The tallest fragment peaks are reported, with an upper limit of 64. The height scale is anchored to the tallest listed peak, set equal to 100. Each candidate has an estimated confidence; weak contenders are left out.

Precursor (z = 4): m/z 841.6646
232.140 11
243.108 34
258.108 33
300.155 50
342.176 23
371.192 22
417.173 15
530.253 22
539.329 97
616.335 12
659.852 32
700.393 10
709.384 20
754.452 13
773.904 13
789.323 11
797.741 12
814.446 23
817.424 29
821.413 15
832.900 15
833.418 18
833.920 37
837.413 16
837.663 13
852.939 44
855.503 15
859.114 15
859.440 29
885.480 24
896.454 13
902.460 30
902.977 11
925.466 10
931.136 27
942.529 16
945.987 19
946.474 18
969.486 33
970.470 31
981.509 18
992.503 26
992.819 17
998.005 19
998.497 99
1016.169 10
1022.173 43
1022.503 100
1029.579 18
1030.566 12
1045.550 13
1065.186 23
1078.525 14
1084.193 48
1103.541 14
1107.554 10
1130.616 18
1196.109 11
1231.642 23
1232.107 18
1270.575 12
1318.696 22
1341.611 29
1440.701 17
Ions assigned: 232.140 (y2), 539.329 (y5), 754.452 (y7), 855.503 (y8), 942.529 (y9), 1029.579 (y10), 1130.616 (y11), 1231.642 (y12), 616.335 (y12^2), 1318.696 (y13), 659.852 (y13^2), 709.384 (y14^2), 773.904 (y15^2), 817.424 (y16^2), 852.939 (y17^2), 902.460 (y18^2), 945.987 (y19^2), 981.509 (y20^2), 1045.550 (y21^2), 1196.109 (y24^2), 797.741 (y24^3), 821.413 (y25^3), 859.114 (y26^3), 931.136 (y28^3), 969.486 (y29^3), 998.497 (y30^3), 1022.173 (y31^3), 1065.186 (y32^3), 1084.193 (y33^3), 300.155 (b3), 371.192 (b4), 789.323 (b8), 700.393 (y14-H2O^2), 837.413 (precursor-NH3^4), 258.108 (int(GEA)), 837.663 (precursor-NH3^4 iso1), 1022.503 (y31^3 iso1)
Likeliest peptide: LGEASDSELADADKASVASEVSTTSSTSKPPIGR [0.99]
PTMs: none
Calculated mass: 3362.6325 Da
Precursor mass error: -1.0 ppm
Explained intensity: 67%
Cleavages seen: 26 of 33
Residues the ladder does not order: S7-E8, D11-D13, S28-K29, P30-I32, G33-R34

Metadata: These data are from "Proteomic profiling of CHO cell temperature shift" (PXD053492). Sample: Cricetulus griseus. Recorded for this sample: strain: CHO-K1 (monoclonal antibody producing); material: cells; medium: SFM-II; treatment: 37 °C (no shift). Peptides were produced with trypsin as the protease. Instrument: Orbitrap Eclipse (fragmentation by HCD).